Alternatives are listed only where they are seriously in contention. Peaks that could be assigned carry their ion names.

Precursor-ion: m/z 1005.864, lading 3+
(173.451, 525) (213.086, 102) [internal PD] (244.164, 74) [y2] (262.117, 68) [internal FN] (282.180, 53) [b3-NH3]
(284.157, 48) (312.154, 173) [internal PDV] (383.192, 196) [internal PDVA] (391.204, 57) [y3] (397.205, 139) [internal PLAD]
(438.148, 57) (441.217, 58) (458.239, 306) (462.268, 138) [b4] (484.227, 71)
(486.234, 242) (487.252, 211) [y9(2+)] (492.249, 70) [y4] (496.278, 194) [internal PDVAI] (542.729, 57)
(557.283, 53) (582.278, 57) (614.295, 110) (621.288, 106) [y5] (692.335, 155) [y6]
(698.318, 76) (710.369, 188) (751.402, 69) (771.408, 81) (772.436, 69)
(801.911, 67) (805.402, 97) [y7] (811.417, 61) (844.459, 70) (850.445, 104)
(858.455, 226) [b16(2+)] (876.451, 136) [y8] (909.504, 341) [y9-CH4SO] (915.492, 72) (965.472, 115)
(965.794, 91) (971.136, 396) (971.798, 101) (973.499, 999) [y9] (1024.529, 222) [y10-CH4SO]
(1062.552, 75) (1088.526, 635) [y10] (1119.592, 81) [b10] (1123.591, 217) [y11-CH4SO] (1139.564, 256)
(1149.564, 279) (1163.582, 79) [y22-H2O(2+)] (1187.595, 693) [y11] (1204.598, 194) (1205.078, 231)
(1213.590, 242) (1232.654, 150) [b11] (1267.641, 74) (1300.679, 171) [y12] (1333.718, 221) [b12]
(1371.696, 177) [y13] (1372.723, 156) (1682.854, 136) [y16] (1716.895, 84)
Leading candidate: GIKYPLADFNITPDVAIVDPALAETM(+15.99)PK - 0.99
Modified residues: oxidation on M26; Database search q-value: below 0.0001; Measured neutral mass: 3014.570 Da; Stretches of unproven order: G1-Y4, P5-N10, P13-V15, P27-K28

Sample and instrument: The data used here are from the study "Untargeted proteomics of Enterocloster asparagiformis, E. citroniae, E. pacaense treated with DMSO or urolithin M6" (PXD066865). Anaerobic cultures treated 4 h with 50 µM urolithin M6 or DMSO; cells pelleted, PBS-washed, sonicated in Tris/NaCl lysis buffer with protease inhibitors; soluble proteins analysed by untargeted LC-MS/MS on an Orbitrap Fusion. Sample details: material: cell lysate; treatment: vehicle (DMSO); time: 4 h. Digestion of the proteins employed trypsin. Analysis was carried out on Orbitrap Fusion.